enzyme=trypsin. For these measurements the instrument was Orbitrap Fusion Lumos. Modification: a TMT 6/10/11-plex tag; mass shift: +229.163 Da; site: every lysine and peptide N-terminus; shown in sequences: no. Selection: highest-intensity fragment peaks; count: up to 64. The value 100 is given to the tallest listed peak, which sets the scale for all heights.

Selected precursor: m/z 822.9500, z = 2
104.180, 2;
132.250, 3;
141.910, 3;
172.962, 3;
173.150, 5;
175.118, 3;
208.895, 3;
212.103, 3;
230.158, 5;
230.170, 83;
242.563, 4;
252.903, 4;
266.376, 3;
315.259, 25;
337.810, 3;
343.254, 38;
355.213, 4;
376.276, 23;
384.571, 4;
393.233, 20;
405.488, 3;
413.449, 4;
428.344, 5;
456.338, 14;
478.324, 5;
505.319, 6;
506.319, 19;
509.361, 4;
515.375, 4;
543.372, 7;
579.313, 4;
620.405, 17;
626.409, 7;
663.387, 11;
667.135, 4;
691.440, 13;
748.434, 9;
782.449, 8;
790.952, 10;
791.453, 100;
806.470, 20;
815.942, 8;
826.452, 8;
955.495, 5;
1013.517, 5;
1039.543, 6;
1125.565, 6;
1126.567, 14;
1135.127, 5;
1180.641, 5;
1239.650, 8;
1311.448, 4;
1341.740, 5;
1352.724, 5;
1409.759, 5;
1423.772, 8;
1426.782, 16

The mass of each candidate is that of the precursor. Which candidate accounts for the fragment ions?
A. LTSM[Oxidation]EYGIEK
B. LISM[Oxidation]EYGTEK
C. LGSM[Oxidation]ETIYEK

Answer: B

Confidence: firm, 99%
Interpreted peaks: 376.276 is y1 +K; 505.319 is y2 +E; 663.387 is y4 +GT; 826.452 is y5 +Y; 955.495 is y6 +E; 343.254 is b1 +L; 456.338 is b2 +I; 543.372 is b3 +S; 1039.543 is b7; 1125.565 is y8-CH4SO; 626.409 is b4-CH4SO; 315.259 is a1; 428.344 is a2; 515.375 is a3; 790.952 is p-CH4SO²⁺; 230.170 is intact tag